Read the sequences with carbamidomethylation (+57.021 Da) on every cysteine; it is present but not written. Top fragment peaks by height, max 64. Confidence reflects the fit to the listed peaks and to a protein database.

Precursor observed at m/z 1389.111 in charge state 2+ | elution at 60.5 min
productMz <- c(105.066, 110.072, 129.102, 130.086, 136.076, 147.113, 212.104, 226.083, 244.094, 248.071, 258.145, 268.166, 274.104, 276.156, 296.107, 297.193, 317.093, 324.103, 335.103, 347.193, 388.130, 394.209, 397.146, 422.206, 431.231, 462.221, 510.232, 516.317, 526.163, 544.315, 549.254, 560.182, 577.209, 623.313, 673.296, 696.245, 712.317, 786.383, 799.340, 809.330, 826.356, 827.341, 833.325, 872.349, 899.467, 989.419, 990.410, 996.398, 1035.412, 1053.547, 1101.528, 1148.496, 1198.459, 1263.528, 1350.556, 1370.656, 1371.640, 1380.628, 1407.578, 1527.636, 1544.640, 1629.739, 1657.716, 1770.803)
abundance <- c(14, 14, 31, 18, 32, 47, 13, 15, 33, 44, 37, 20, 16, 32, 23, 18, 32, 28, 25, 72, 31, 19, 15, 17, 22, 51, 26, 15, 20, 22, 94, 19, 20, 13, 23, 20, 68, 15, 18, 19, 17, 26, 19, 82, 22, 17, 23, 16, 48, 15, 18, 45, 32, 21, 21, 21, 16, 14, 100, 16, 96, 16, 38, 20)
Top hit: SCSANGPGLYLIHGSDLYCYSDAEK, probability 99%
Theoretical neutral mass: 2776.2109 Da
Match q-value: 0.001
Protein match: Hemopexin (HPX, A0A6J2C3G1)
Organism: Zalophus californianus
Observed mass: 2776.207 Da
Peaks accounted for: 147.113 y_1+ +K, 276.156 y_2+ +E, 347.193 y_3+ +A, 462.221 y_4+ +D, 549.254 y_5+ +S, 712.317 y_6+ +Y, 872.349 y_7+ +C, 1035.412 y_8+ +Y, 1148.496 y_9+ +L, 1263.528 y_10+ +D, 1350.556 y_11+ +S, 1407.578 y_12+ +G, 1544.640 y_13+ +H, 1657.716 y_14+ +I, 1770.803 y_15+ +L, 248.071 b_2+ +SC, 335.103 b_3+ +S, 577.209 b_6+ +ANG, 1370.656 b_13+, 1629.739 b_16+ +GSD, 129.102 y_1-H2O+, 130.086 y_1-NH3+, 258.145 y_2-H2O+, 317.093 b_3-H2O+, 388.130 b_4-H2O+, 560.182 b_6-NH3+, 826.356 b_9-H2O+, 827.341 b_9-NH3+, 989.419 b_10-H2O+, 990.410 b_10-NH3+, 212.104 internal-GPG, 268.166 internal-PGL, 274.104 internal-SDA, 296.107 internal-YC-CO, 324.103 internal-YC, 397.146 internal-HGSD, 431.231 internal-PGLY, 526.163 internal-CYSD, 544.315 internal-PGLYL, 110.072 immonium H, 136.076 immonium Y

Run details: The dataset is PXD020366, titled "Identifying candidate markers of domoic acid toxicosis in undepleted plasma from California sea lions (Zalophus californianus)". Taxon: Zalophus californianus. The sample: material: plasma, undepleted. Cleavage enzyme: trypsin. Mass spectrometer used: Orbitrap Fusion Lumos.